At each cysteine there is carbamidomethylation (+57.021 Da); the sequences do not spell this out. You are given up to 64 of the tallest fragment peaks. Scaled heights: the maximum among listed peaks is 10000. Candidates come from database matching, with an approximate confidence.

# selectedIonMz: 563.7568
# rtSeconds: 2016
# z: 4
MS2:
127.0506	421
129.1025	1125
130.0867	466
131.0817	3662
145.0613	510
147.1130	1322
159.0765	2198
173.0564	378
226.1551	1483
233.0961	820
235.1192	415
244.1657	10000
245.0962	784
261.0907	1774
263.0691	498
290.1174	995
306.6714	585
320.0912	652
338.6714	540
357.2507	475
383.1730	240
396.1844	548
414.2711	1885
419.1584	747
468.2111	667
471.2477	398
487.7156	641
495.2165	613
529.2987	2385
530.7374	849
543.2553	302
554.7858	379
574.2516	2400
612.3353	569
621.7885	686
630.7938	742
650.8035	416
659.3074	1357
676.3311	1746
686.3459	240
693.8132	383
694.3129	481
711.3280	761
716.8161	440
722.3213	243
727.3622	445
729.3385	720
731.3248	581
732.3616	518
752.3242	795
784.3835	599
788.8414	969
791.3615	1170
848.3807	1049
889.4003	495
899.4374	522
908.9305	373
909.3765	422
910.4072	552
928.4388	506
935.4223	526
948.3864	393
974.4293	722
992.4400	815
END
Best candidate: SAMEPHHVNGSLGSGDM[Oxidation]DGLPK
Estimated confidence: 99%
Other contenders: none found
Modifications: oxidation on M17
Chemical formula: C92H146N28O34S2
Precursor mass error: -0.7 ppm
Species: Homo sapiens
Residues whose order the peaks leave open: S1-A2, P5-V8, N9-G10
Peak assignments: 147.1130 (y1); 244.1657 (y2); 357.2507 (y3); 414.2711 (y4); 529.2987 (y5); 676.3311 (y6); 338.6714 (y6^2+); 791.3615 (y7); 396.1844 (y7^2+); 848.3807 (y8); 935.4223 (y9); 468.2111 (y9^2+); 992.4400 (y10); 159.0765 (b2); 290.1174 (b3); 419.1584 (b4); 889.4003 (b8); 530.7374 (b10^2+); 574.2516 (b11^2+); 383.1730 (b11^3+); 630.7938 (b12^2+); 659.3074 (b13^2+); 731.3248 (b15^2+); 788.8414 (b16^2+); 948.3864 (b19^2+); 129.1025 (y1-18); 130.0867 (y1-17); 226.1551 (y2-18); 612.3353 (y6-64); 306.6714 (y6-64^2+); 727.3622 (y7-64); 784.3835 (y8-64); 928.4388 (y10-64); 974.4293 (y10-18); 487.7156 (y10-18^2+); 621.7885 (b12-18^2+); 693.8132 (b14-18^2+); 694.3129 (b14-17^2+); 131.0817 (a2); 127.0506 (internal GS-18); 145.0613 (internal GS); 173.0564 (internal GD); 233.0961 (internal ME-28); 235.1192 (internal PH); 261.0907 (internal ME); 263.0691 (internal DM[Oxidation]); 320.0912 (internal GDM[Oxidation]); 471.2477 (internal PHHV)

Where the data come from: Sample from Homo sapiens. Frag. method: HCD.